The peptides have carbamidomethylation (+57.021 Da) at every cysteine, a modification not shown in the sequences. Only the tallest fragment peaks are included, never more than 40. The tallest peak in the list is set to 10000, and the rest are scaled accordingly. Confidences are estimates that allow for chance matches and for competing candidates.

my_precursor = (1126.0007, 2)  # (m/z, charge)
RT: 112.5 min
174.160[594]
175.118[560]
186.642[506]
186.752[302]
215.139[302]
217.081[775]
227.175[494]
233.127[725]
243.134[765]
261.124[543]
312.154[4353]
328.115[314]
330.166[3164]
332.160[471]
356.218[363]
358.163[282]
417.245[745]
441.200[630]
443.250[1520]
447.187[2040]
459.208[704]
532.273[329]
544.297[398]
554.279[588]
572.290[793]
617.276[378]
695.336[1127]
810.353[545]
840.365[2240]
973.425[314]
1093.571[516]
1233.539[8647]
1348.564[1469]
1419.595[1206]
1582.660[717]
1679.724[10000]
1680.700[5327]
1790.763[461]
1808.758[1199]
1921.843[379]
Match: DTILEPYADPYYDYDIER
Match confidence: confident, 99%
PTMs: none; Elemental formula: C103H143N21O36; Theoretical neutral mass: 2250.0005 Da; Precursor error: -6.0 ppm; Matched intensity: 84%; Cleavages seen: 14 of 17; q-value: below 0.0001; From protein: Zinc finger CCCH domain-containing protein 18 isoform X1 (Zc3h18, A0A9J7FTE6); Position in protein: 447-464; Measured neutral mass: 2249.987 Da
Assignments:
174.160[594] [unknown]
175.118[560] [y(1)]
186.642[506] [unknown]
186.752[302] [unknown]
215.139[302] [int. TI]
217.081[775] [b(2)]
227.175[494] [int. IL]
233.127[725] [int. PY-CO]
243.134[765] [int. LE]
261.124[543] [int. PY]
312.154[4353] [b(3)-H2O]
328.115[314] [unknown]
330.166[3164] [b(3)]
332.160[471] [int. PYA]
356.218[363] [int. ILE]
358.163[282] [int. DIE]
417.245[745] [y(3)]
441.200[630] [unknown]
443.250[1520] [b(4)]
447.187[2040] [int. PYAD]
459.208[704] [unknown]
532.273[329] [y(4)]
544.297[398] [a(5)]
554.279[588] [b(5)-H2O]
572.290[793] [b(5)]
617.276[378] [y(9)++]
695.336[1127] [y(5)]
810.353[545] [y(6)]
840.365[2240] [y(13)++]
973.425[314] [y(7)]
1093.571[516] [unknown]
1233.539[8647] [y(9)]
1348.564[1469] [y(10)]
1419.595[1206] [y(11)]
1582.660[717] [y(12)]
1679.724[10000] [y(13)]
1680.700[5327] [unknown]
1790.763[461] [y(14)-H2O]
1808.758[1199] [y(14)]
1921.843[379] [y(15)]

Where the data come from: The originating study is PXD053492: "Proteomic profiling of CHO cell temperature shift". organism=Cricetulus griseus. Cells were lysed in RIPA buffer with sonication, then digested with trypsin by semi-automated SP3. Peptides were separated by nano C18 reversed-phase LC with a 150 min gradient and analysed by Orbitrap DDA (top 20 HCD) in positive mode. Digest: trypsin. The instrument in this experiment was Orbitrap Eclipse; ions were fragmented by HCD.